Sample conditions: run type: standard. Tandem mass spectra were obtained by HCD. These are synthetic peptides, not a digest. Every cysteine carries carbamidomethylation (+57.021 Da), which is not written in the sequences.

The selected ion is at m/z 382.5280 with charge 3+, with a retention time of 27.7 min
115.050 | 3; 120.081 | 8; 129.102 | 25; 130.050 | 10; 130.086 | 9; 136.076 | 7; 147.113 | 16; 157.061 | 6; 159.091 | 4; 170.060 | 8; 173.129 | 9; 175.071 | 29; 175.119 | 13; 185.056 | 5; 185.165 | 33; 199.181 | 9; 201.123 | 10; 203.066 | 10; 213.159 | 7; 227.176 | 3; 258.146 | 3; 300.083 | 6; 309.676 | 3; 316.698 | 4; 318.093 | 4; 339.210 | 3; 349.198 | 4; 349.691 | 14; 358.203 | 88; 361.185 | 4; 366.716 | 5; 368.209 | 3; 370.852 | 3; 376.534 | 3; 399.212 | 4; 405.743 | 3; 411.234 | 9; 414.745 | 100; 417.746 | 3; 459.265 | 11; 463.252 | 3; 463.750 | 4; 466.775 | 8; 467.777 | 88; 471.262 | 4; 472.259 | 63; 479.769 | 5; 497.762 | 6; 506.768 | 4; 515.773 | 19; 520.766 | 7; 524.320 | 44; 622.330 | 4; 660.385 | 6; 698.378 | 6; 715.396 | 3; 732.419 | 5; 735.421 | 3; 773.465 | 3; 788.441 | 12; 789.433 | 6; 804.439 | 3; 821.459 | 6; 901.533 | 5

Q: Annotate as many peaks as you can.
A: {"y1": 175.119, "y4(2+)": 309.676, "y5": 715.396, "y5(2+)": 358.203, "y6(2+)": 414.745, "y7(2+)": 472.259, "y8(2+)": 515.773, "b2": 203.066, "b3": 318.093, "y5-NH3": 698.378, "y5-H2O(2+)": 349.198, "y5-NH3(2+)": 349.691, "y6-H2O(2+)": 405.743, "y7-H2O(2+)": 463.252, "y7-NH3(2+)": 463.750, "y8-H2O(2+)": 506.768, "b2-H2O": 185.056, "b3-H2O": 300.083, "a2": 175.071, "imm(W)": 159.091}

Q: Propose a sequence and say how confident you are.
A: {"DSDLPTWRR": "99%"}

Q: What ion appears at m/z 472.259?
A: m/z 472.259 is assigned as y7(2+), that is, the last 7 residues (DLPTWRR), charge 2+.

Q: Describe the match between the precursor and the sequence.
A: Compared with the calculated m/z (382.5281), the error amounts to -0.3 ppm.

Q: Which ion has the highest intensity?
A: That's y6(2+) at m/z 414.745, in other words the last 6 residues (LPTWRR), charge 2+.

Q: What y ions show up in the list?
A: y1, y4, y5, y6, y7 and y8.